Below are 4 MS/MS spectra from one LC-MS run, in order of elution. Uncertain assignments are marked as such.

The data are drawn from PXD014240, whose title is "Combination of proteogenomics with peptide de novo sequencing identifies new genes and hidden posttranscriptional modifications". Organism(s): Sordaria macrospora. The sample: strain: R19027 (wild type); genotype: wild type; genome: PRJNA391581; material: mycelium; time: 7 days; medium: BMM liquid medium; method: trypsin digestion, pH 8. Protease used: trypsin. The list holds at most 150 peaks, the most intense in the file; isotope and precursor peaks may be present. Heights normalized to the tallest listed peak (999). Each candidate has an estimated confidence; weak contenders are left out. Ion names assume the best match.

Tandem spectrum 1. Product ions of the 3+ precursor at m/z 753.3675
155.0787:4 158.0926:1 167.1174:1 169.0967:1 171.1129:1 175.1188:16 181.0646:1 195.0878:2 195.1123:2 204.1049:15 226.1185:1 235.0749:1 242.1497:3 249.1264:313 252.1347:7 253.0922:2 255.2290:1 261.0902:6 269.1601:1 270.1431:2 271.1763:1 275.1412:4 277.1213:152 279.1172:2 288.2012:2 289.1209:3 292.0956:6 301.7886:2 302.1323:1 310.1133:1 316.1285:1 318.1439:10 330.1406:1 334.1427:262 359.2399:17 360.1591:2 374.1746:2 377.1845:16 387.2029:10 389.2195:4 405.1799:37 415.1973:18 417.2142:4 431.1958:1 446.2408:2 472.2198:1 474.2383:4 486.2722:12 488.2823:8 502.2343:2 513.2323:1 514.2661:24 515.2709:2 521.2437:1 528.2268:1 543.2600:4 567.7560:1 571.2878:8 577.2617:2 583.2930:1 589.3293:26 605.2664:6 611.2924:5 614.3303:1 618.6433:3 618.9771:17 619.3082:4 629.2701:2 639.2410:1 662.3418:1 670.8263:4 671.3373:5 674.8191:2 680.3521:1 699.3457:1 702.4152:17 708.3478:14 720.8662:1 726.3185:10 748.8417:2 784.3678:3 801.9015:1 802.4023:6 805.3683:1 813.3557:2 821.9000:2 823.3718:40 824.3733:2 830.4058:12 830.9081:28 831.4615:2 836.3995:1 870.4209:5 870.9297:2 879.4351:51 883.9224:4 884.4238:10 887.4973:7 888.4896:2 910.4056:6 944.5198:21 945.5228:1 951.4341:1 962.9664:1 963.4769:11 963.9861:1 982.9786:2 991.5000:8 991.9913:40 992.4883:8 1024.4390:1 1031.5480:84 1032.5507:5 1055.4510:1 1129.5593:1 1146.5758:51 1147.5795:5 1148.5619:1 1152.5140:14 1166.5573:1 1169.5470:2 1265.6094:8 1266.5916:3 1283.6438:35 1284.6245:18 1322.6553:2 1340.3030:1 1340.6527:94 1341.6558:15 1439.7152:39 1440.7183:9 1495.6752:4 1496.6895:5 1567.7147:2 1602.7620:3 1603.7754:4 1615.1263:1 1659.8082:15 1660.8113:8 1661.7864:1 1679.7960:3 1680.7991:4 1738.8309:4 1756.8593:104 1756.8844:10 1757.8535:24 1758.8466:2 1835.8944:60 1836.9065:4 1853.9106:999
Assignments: 1853.9106 (y18), 249.1264 (a2), 334.1427 (b3), 277.1213 (b2), 1756.8593 (y17), 1340.6527 (y13), 1031.5480 (y10), 1835.8944 (y18-H2O), 1146.5758 (y11), 1439.7152 (y14), 405.1799 (b4), 1283.6438 (y12), 589.3293 (y5), 1757.8535 (y17 iso1), 514.2661 (internal PPGYV), 944.5198 (y9), 415.1973 (internal PPGY), 702.4152 (y6), 359.2399 (y3), 377.1845 (a4), 175.1188 (y1), 1659.8082 (y16), 1341.6558 (y13 iso1), 830.4058 (y16++), 318.1439 (internal PGY), 1440.7183 (y14 iso1), 571.2878 (internal PPGYVG), 488.2823 (y4), 1660.8113 (y16 iso1), 887.4973 (y8), 252.1347 (internal PPG), 605.2664 (b12-H2O++), 870.4209 (y17-NH3++), 611.2924 (internal PGYVGH), 1032.5507 (y10 iso1), 1147.5795 (y11 iso1), 1836.9065 (y18-H2O iso1), 474.2383 (a5), 417.2142 (internal PGYV), 670.8263 (y13++), 242.1497 (internal QL), 195.1123 (internal PP), 288.2012 (y2), 1758.8466 (y17 iso2), 195.0878 (internal GH), 870.9297 (y17-NH3++ iso1), 821.9000 (y16-NH3++), 982.9786 (y20-NH3++), 515.2709 (internal PPGYV iso1), 502.2343 (b5), 1322.6553 (y13-H2O), 253.0922 (internal HD), 801.9015 (y15++), 171.1129 (internal IG), 169.0967 (internal AP), 158.0926 (y1-NH3), 302.1323 (internal TEA), 310.1133 (internal GHD), 271.1763 (y2-NH3), 316.1285 (b3-H2O), 167.1174 (internal PP-CO), 226.1185 (internal GAP), 945.5228 (y9 iso1), 330.1406 (internal SGGQ)
Peptide matches:
* M[Dioxidation]IGAPPGYVGHDSGGQLTEALR [good]
Molecular formula: C96H152N28O33S | Precursor error: +0.4 ppm

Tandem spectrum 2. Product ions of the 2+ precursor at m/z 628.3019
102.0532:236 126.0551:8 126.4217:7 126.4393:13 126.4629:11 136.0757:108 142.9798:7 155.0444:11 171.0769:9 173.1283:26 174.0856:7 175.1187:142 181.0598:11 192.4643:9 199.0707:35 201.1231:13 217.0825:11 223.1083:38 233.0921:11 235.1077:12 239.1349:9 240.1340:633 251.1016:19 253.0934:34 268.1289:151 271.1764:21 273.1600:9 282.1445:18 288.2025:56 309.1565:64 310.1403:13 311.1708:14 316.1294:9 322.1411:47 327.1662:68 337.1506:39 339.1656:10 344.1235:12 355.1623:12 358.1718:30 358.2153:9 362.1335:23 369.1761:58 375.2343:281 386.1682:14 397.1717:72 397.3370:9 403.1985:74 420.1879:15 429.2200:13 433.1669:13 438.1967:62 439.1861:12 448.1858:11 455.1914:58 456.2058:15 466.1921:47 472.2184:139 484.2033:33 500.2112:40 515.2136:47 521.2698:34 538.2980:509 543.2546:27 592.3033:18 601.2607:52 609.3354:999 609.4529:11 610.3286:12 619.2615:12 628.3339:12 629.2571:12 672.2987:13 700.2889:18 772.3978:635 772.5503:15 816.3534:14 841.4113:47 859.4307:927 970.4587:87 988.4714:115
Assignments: 609.3354 (y5), 859.4307 (y7), 772.3978 (y6), 240.1340 (a3), 538.2980 (y4), 375.2343 (y3), 268.1289 (b3), 175.1187 (y1), 988.4714 (y8), 136.0757 (Y immonium), 970.4587 (y8-H2O), 397.1717 (b4), 369.1761 (a4), 288.2025 (y2), 466.1921 (b5-H2O), 841.4113 (y7-H2O), 322.1411 (internal SYA), 199.0707 (internal ES-H2O), 521.2698 (y4-NH3), 484.2033 (b5), 173.1283 (internal SL-CO), 271.1764 (y2-NH3), 251.1016 (b3-NH3), 592.3033 (y5-NH3), 700.2889 (b7-H2O), 456.2058 (a5), 201.1231 (internal SL), 235.1077 (internal YA), 155.0444 (b2), 217.0825 (internal ES)
Peptide matches:
* N[Ammonia-loss]GLESYAYSLR [fair]

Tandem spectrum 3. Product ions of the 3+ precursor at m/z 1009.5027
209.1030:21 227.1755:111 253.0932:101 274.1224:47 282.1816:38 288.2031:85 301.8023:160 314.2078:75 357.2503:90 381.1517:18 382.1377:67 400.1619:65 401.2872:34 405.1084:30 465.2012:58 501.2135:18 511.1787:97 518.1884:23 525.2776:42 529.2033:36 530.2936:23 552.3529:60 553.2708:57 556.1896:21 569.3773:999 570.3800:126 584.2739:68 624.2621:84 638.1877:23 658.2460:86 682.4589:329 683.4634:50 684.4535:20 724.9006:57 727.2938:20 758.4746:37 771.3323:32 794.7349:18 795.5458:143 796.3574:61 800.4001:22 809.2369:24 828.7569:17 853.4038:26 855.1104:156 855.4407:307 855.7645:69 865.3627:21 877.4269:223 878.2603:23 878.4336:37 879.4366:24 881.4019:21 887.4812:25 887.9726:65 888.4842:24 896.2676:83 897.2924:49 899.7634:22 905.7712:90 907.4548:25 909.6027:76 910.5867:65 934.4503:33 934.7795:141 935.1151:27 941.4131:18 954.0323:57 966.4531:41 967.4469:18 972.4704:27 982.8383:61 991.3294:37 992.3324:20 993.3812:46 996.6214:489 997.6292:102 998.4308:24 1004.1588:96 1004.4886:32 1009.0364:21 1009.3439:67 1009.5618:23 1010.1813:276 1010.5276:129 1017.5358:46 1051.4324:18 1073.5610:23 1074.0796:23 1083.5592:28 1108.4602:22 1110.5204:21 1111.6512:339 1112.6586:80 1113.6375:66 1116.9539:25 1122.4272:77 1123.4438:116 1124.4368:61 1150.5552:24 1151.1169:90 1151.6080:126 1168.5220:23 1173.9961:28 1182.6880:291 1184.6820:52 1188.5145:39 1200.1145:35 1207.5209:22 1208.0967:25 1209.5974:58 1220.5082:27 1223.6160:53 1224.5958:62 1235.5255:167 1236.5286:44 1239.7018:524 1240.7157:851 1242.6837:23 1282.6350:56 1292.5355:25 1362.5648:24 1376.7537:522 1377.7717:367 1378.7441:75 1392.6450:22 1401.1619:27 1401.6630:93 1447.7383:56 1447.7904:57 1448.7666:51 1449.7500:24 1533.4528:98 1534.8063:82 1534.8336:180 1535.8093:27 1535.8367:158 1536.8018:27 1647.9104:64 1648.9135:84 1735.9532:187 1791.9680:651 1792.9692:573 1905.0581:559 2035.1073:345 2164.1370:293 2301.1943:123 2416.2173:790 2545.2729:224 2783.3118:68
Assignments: 569.3773 (y5), 1791.9680 (y18), 1792.9692 (y18 iso1), 1905.0581 (y19), 1239.7018 (y12), 1376.7537 (y13), 996.6214 (y9), 1111.6512 (y10), 682.4589 (y6), 1182.6880 (y11), 2545.2729 (y24-NH3), 1534.8336 (y15), 1235.5255 (b10), 1535.8367 (y15 iso1), 795.5458 (y7), 570.3800 (y5 iso1), 227.1755 (b2), 997.6292 (y9 iso1), 253.0932 (internal DH), 511.1787 (internal DHEE), 288.2031 (y2), 1648.9135 (y16 iso1), 1112.6586 (y10 iso1), 1122.4272 (b9), 909.6027 (y8), 314.2078 (b3), 2783.3118 (y26-NH3), 382.1377 (internal DHE), 887.9726 (y18-NH3++), 400.1619 (internal FDH), 1647.9104 (y16), 552.3529 (y5-NH3), 465.2012 (b4), 1447.7904 (y14), 683.4634 (y6 iso1), 1017.5358 (y20++), 993.3812 (b8), 1236.5286 (b10 iso1), 282.1816 (internal LPA), 529.2033 (internal FDHE), 401.2872 (y3), 887.4812 (y18-H2O++), 1208.0967 (y23++), 1292.5355 (b11), 1073.5610 (y21-NH3++), 209.1030 (internal AH), 727.2938 (b6), 381.1517 (internal HGAD)
Peptide matches:
* LISC[Trioxidation]FDHEEIGSLSAHGADSNLLPAILR [good]
Molecular formula: C130H208N36O45S | Precursor error: +1.6 ppm

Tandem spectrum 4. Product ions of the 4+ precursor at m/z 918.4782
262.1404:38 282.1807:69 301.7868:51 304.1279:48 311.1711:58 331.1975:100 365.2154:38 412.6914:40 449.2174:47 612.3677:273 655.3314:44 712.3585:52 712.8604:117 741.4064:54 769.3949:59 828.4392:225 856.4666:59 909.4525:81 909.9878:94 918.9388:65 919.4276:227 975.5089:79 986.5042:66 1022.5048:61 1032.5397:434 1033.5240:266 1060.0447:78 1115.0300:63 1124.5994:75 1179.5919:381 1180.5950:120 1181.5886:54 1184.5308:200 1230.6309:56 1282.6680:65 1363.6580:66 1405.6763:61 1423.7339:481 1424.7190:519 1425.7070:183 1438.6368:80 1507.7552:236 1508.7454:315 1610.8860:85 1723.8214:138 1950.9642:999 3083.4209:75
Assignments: 1950.9642 (b17), 1423.7339 (y13), 1032.5397 (y10), 1179.5919 (y11), 612.3677 (y6), 828.4392 (y8), 1723.8214 (b15), 1180.5950 (y11 iso1), 331.1975 (y3), 975.5089 (y9), 1124.5994 (b20++), 282.1807 (internal ALP), 856.4666 (b8), 1181.5886 (y11 iso2), 741.4064 (y7), 712.3585 (y13++), 449.2174 (internal PFFG), 655.3314 (y12-NH3++)
Peptide matches:
* IIDGKTDIEQYKN[Deamidated]GFINLALPFFGFSEPIASPK [fair]